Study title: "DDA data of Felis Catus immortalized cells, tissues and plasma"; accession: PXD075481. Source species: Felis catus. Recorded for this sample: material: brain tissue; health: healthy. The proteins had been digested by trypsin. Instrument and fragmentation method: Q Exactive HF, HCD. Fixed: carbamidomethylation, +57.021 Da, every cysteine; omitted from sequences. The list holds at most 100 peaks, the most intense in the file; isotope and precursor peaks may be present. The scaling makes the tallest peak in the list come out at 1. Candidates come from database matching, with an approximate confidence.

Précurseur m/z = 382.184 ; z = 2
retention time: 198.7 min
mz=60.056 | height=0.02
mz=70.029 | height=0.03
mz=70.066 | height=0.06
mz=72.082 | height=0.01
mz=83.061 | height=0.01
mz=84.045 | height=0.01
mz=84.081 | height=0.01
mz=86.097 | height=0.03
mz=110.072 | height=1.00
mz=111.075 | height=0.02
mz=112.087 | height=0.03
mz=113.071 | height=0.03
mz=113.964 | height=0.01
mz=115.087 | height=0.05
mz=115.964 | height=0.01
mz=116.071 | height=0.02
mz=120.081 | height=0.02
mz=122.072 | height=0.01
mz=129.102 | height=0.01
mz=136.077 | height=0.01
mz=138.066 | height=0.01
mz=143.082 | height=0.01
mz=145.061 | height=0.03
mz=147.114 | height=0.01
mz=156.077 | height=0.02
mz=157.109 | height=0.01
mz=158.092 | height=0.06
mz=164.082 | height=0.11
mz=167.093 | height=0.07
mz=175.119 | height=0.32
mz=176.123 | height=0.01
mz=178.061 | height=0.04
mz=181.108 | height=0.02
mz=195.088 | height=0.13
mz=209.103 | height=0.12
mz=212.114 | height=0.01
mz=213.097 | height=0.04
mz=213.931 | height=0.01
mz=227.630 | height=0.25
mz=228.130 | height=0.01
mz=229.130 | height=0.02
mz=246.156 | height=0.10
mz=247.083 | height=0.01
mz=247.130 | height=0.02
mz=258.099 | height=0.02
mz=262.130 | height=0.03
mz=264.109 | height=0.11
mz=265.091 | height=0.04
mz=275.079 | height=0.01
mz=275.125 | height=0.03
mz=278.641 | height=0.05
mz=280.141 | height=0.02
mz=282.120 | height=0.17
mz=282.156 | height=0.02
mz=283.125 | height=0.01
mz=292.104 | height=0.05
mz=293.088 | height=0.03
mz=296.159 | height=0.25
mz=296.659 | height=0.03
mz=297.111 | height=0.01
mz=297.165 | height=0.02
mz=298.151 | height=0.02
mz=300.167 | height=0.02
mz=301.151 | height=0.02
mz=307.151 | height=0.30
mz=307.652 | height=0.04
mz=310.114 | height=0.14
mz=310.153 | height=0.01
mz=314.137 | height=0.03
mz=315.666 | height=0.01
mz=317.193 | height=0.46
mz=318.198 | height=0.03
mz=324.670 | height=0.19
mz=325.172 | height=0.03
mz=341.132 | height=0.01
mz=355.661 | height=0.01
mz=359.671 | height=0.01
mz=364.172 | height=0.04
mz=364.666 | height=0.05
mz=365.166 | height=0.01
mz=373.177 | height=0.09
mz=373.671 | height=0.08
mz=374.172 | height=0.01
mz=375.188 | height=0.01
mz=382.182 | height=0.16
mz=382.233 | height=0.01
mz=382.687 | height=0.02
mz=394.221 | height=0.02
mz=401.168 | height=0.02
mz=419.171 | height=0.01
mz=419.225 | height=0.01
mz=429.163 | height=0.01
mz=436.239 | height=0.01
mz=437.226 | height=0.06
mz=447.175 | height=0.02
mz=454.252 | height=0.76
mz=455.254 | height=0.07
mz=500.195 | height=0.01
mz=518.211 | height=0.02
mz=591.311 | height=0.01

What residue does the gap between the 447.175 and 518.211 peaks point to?
The distance between the peaks is 71.036, which fits the residue mass of alanine (A), 71.037.

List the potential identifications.
DGHHAAR 99%

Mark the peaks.
175.119 y1 | 246.156 y2 | 317.193 y3 | 454.252 y4 | 227.630 y4²⁺ | 591.311 y5 | 296.159 y5²⁺ | 324.670 y6²⁺ | 310.114 b3 | 447.175 b4 | 518.211 b5 | 157.109 y1-H2O | 158.092 y1-NH3 | 229.130 y2-NH3 | 300.167 y3-NH3 | 436.239 y4-H2O | 437.226 y4-NH3 | 292.104 b3-H2O | 429.163 b4-H2O | 145.061 a2 | 282.120 a3 | 373.177 parent-H2O²⁺ | 373.671 parent-NH3²⁺ | 382.182 parent²⁺ | 115.087 internal AA-CO | 143.082 internal AA | 167.093 internal GH-CO | 181.108 internal HA-CO | 195.088 internal GH | 209.103 internal HA | 247.130 internal HH-CO | 275.125 internal HH | 280.141 internal HAA | 110.072 immonium H | 112.087 immonium R-NH3 | 111.075 immonium H+i | 176.123 y1+i | 228.130 y4²⁺+i | 283.125 a3+i | 296.659 y5²⁺+i | 318.198 y3+i | 325.172 y6²⁺+i | 374.172 parent-NH3²⁺+i | 382.687 parent²⁺+i | 455.254 y4+i

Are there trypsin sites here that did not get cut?
Missed sites: 0.

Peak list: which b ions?
b3, b4 and b5.

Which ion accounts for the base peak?
That peak, m/z 110.072, is immonium H: the immonium ion of histidine.

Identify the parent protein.
Myelin basic protein (MBP, A0ABI7VTS4), residues 380 to 386.